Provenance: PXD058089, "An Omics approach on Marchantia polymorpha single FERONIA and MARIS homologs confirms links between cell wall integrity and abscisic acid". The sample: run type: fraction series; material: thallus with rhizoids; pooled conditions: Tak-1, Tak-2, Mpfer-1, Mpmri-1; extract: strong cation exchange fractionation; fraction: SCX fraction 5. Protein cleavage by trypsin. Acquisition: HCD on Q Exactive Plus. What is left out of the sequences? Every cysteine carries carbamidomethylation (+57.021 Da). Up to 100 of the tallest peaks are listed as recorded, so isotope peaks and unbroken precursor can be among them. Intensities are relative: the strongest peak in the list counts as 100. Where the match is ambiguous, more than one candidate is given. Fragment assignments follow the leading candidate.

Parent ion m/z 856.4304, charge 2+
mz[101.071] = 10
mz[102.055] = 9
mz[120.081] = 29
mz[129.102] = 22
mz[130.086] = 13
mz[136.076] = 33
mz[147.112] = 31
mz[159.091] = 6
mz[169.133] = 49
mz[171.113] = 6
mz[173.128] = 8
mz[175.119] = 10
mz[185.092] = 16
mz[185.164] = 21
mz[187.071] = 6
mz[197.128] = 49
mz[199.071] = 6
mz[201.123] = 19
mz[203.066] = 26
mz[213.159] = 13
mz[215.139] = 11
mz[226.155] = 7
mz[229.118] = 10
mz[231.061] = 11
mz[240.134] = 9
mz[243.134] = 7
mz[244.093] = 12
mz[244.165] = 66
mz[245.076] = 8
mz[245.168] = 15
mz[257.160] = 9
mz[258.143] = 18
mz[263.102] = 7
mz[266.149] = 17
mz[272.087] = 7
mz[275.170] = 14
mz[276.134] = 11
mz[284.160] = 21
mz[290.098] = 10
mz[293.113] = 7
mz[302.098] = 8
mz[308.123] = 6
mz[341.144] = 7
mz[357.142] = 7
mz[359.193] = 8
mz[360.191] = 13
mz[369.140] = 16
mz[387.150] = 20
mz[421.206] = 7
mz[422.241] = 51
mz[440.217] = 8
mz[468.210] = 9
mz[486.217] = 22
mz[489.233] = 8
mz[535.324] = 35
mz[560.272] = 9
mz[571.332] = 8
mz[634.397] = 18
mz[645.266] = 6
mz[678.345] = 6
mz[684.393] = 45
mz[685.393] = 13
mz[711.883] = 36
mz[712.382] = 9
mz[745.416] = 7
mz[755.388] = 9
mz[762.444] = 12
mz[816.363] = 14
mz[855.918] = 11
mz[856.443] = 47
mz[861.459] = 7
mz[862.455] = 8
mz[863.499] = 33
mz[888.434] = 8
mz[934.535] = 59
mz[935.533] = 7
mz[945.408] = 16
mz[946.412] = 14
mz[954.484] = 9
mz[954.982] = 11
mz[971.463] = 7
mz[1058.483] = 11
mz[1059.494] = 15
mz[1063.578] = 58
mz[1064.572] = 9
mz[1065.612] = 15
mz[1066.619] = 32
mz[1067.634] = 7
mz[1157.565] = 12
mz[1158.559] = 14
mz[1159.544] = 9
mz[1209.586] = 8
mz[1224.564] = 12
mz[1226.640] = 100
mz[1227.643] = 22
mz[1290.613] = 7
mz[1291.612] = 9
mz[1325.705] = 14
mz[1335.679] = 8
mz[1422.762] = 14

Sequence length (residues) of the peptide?
It contains 15 residues.

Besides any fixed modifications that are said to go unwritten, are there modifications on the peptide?
Nope.

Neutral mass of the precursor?
Computed: 1710.846 Da. Method: (m/z − 1.00728) × 2.

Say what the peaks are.
147.112 is y1 +K, 275.170 is y2 +Q, 422.241 is y3 +F, 535.324 is y4 +L, 634.397 is y5 +V, 762.444 is y6 +Q, 863.499 is y7 +T, 934.535 is y8 +A, 1063.578 is y9 +E, 1226.640 is y10 +Y, 1325.705 is y11 +V, 1422.762 is y12 +P, 711.883 is y12^2, 203.066 is b2 +SD, 290.098 is b3 +S, 387.150 is b4 +P, 486.217 is b5 +V, 1290.613 is b12, 129.102 is y1-H2O, 130.086 is y1-NH3, 257.160 is y2-H2O, 258.143 is y2-NH3, 745.416 is y6-NH3, 272.087 is b3-H2O, 369.140 is b4-H2O, 468.210 is b5-H2O, 169.133 is int. PV-CO, 185.092 is int. SP, 185.164 is int. VL-CO, 197.128 is int. PV, 213.159 is int. VL, 266.149 is int. SPV-H2O, 276.134 is int. FQ, 284.160 is int. SPV, 293.113 is int. YE, 360.191 is int. PVY, 489.233 is int. PVYE, 560.272 is int. PVYEA, 101.071 is imm(Q), 102.055 is imm(E), 120.081 is imm(F), 136.076 is imm(Y), 712.382 is y12^2 iso1, 935.533 is y8 iso1, 1064.572 is y9 iso1, 1227.643 is y10 iso1, 1291.612 is b12 iso1

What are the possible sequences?
SDSPVYEATQVLFQK
Match confidence: 99%
Close rivals: nothing close

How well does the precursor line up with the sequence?
By calculation the m/z is 856.4305, which means an error of -0.1 ppm.